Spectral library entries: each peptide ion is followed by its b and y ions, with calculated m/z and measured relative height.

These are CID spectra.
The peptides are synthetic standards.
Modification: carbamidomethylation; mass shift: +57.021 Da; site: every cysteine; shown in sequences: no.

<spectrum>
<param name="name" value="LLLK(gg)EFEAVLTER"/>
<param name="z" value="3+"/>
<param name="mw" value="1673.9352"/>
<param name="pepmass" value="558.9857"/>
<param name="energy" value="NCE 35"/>
<peaks>
  <pt mz="175.119" intensity="2" ann="y1"/>
  <pt mz="227.175" intensity="16" ann="b2"/>
  <pt mz="259.650" intensity="2" ann="y4++"/>
  <pt mz="304.162" intensity="10" ann="y2"/>
  <pt mz="309.184" intensity="4" ann="y5++"/>
  <pt mz="340.259" intensity="6" ann="b3"/>
  <pt mz="344.703" intensity="4" ann="y6++"/>
  <pt mz="356.224" intensity="3" ann="b5++"/>
  <pt mz="405.209" intensity="65" ann="y3"/>
  <pt mz="409.224" intensity="1" ann="y7++"/>
  <pt mz="429.758" intensity="2" ann="b6++"/>
  <pt mz="482.759" intensity="3" ann="y8++"/>
  <pt mz="494.279" intensity="18" ann="b7++"/>
  <pt mz="518.293" intensity="88" ann="y4"/>
  <pt mz="529.798" intensity="22" ann="b8++"/>
  <pt mz="547.280" intensity="5" ann="y9++"/>
  <pt mz="579.332" intensity="49" ann="b9++"/>
  <pt mz="582.397" intensity="5" ann="b4"/>
  <pt mz="617.362" intensity="24" ann="y5"/>
  <pt mz="635.874" intensity="35" ann="b10++"/>
  <pt mz="668.349" intensity="14" ann="y10++"/>
  <pt mz="686.398" intensity="12" ann="b11++"/>
  <pt mz="688.399" intensity="16" ann="y6"/>
  <pt mz="711.440" intensity="9" ann="b5"/>
  <pt mz="724.891" intensity="100" ann="y11++"/>
  <pt mz="781.433" intensity="5" ann="y12++"/>
  <pt mz="817.441" intensity="3" ann="y7"/>
  <pt mz="858.508" intensity="5" ann="b6"/>
  <pt mz="987.551" intensity="6" ann="b7"/>
  <pt mz="1058.588" intensity="9" ann="b8"/>
  <pt mz="1157.656" intensity="5" ann="b9"/>
</peaks>
</spectrum>

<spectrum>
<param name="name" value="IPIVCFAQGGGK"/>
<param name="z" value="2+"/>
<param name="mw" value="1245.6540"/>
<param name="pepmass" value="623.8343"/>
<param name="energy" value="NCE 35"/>
<peaks>
  <pt mz="211.144" intensity="9" ann="b2"/>
  <pt mz="318.177" intensity="6" ann="y4"/>
  <pt mz="324.228" intensity="6" ann="b3"/>
  <pt mz="412.690" intensity="1" ann="y8++"/>
  <pt mz="423.297" intensity="8" ann="b4"/>
  <pt mz="446.236" intensity="3" ann="y5"/>
  <pt mz="462.224" intensity="2" ann="y9++"/>
  <pt mz="517.273" intensity="7" ann="y6"/>
  <pt mz="518.766" intensity="1" ann="y10++"/>
  <pt mz="567.292" intensity="100" ann="y11++"/>
  <pt mz="583.327" intensity="4" ann="b5"/>
  <pt mz="664.341" intensity="13" ann="y7"/>
  <pt mz="730.396" intensity="2" ann="b6"/>
  <pt mz="801.433" intensity="2" ann="b7"/>
  <pt mz="824.372" intensity="40" ann="y8"/>
  <pt mz="923.440" intensity="39" ann="y9"/>
  <pt mz="929.491" intensity="4" ann="b8"/>
  <pt mz="1036.524" intensity="18" ann="y10"/>
  <pt mz="1100.556" intensity="1" ann="b11"/>
  <pt mz="1133.577" intensity="5" ann="y11"/>
</peaks>
</spectrum>

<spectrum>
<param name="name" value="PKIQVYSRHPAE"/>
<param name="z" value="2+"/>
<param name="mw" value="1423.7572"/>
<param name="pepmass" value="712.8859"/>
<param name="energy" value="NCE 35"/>
<peaks>
  <pt mz="226.155" intensity="3" ann="b2"/>
  <pt mz="316.150" intensity="6" ann="y3"/>
  <pt mz="339.239" intensity="3" ann="b3"/>
  <pt mz="453.209" intensity="2" ann="y4"/>
  <pt mz="479.741" intensity="2" ann="y8++"/>
  <pt mz="486.785" intensity="1" ann="b8++"/>
  <pt mz="555.314" intensity="4" ann="b9++"/>
  <pt mz="566.366" intensity="6" ann="b5"/>
  <pt mz="600.312" intensity="7" ann="y10++"/>
  <pt mz="603.841" intensity="5" ann="b10++"/>
  <pt mz="609.310" intensity="3" ann="y5"/>
  <pt mz="639.359" intensity="100" ann="b11++"/>
  <pt mz="664.359" intensity="7" ann="y11++"/>
  <pt mz="696.342" intensity="9" ann="y6"/>
  <pt mz="729.429" intensity="2" ann="b6"/>
  <pt mz="816.461" intensity="1" ann="b7"/>
  <pt mz="859.406" intensity="17" ann="y7"/>
  <pt mz="958.474" intensity="8" ann="y8"/>
  <pt mz="972.562" intensity="4" ann="b8"/>
  <pt mz="1086.533" intensity="8" ann="y9"/>
  <pt mz="1109.621" intensity="22" ann="b9"/>
  <pt mz="1199.617" intensity="9" ann="y10"/>
</peaks>
</spectrum>

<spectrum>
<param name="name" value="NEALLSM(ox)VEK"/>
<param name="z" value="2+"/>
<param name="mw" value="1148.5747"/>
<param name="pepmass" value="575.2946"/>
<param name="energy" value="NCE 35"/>
<peaks>
  <pt mz="244.093" intensity="37" ann="b2"/>
  <pt mz="276.155" intensity="6" ann="y2"/>
  <pt mz="315.130" intensity="58" ann="b3"/>
  <pt mz="375.224" intensity="8" ann="y3"/>
  <pt mz="428.214" intensity="46" ann="b4"/>
  <pt mz="453.752" intensity="2" ann="y8++"/>
  <pt mz="518.273" intensity="3" ann="y9++"/>
  <pt mz="522.259" intensity="16" ann="y4"/>
  <pt mz="541.298" intensity="37" ann="b5"/>
  <pt mz="609.291" intensity="77" ann="y5"/>
  <pt mz="628.330" intensity="8" ann="b6"/>
  <pt mz="722.375" intensity="100" ann="y6"/>
  <pt mz="775.365" intensity="5" ann="b7"/>
  <pt mz="835.459" intensity="54" ann="y7"/>
  <pt mz="874.434" intensity="10" ann="b8"/>
  <pt mz="906.496" intensity="76" ann="y8"/>
  <pt mz="1003.477" intensity="22" ann="b9"/>
</peaks>
</spectrum>

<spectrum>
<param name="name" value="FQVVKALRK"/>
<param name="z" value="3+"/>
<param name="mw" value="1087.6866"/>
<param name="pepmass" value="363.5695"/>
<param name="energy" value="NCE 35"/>
<peaks>
  <pt mz="147.113" intensity="6" ann="y1"/>
  <pt mz="244.171" intensity="8" ann="y4++"/>
  <pt mz="276.134" intensity="29" ann="b2"/>
  <pt mz="303.214" intensity="2" ann="y2"/>
  <pt mz="308.219" intensity="9" ann="y5++"/>
  <pt mz="337.205" intensity="2" ann="b6++"/>
  <pt mz="357.753" intensity="29" ann="y6++"/>
  <pt mz="375.203" intensity="5" ann="b3"/>
  <pt mz="407.287" intensity="100" ann="y7++"/>
  <pt mz="416.298" intensity="4" ann="y3"/>
  <pt mz="471.316" intensity="28" ann="y8++"/>
  <pt mz="471.798" intensity="18" ann="b8++"/>
  <pt mz="474.271" intensity="3" ann="b4"/>
  <pt mz="487.335" intensity="20" ann="y4"/>
  <pt mz="615.430" intensity="4" ann="y5"/>
</peaks>
</spectrum>

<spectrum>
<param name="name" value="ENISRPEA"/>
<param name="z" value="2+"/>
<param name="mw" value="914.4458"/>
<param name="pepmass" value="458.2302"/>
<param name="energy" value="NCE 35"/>
<peaks>
  <pt mz="244.093" intensity="10" ann="b2"/>
  <pt mz="316.150" intensity="86" ann="y3"/>
  <pt mz="336.687" intensity="12" ann="y6++"/>
  <pt mz="349.185" intensity="1" ann="b6++"/>
  <pt mz="357.177" intensity="10" ann="b3"/>
  <pt mz="393.709" intensity="1" ann="y7++"/>
  <pt mz="413.706" intensity="22" ann="b7++"/>
  <pt mz="444.209" intensity="4" ann="b4"/>
  <pt mz="472.251" intensity="59" ann="y4"/>
  <pt mz="559.283" intensity="100" ann="y5"/>
  <pt mz="600.310" intensity="12" ann="b5"/>
  <pt mz="672.367" intensity="17" ann="y6"/>
  <pt mz="697.363" intensity="1" ann="b6"/>
</peaks>
</spectrum>

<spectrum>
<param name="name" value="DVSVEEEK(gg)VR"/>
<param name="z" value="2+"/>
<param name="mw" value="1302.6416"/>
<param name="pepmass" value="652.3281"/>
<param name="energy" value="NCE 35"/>
<peaks>
  <pt mz="215.103" intensity="6" ann="b2"/>
  <pt mz="274.187" intensity="9" ann="y2"/>
  <pt mz="302.135" intensity="6" ann="b3"/>
  <pt mz="401.203" intensity="3" ann="b4"/>
  <pt mz="452.230" intensity="5" ann="y6++"/>
  <pt mz="501.764" intensity="13" ann="y7++"/>
  <pt mz="516.325" intensity="20" ann="y3"/>
  <pt mz="530.246" intensity="7" ann="b5"/>
  <pt mz="545.280" intensity="100" ann="y8++"/>
  <pt mz="594.815" intensity="23" ann="y9++"/>
  <pt mz="645.368" intensity="19" ann="y4"/>
  <pt mz="774.410" intensity="38" ann="y5"/>
  <pt mz="788.331" intensity="6" ann="b7"/>
  <pt mz="903.453" intensity="78" ann="y6"/>
  <pt mz="1002.521" intensity="14" ann="y7"/>
  <pt mz="1030.469" intensity="7" ann="b8"/>
  <pt mz="1089.553" intensity="18" ann="y8"/>
  <pt mz="1129.537" intensity="14" ann="b9"/>
</peaks>
</spectrum>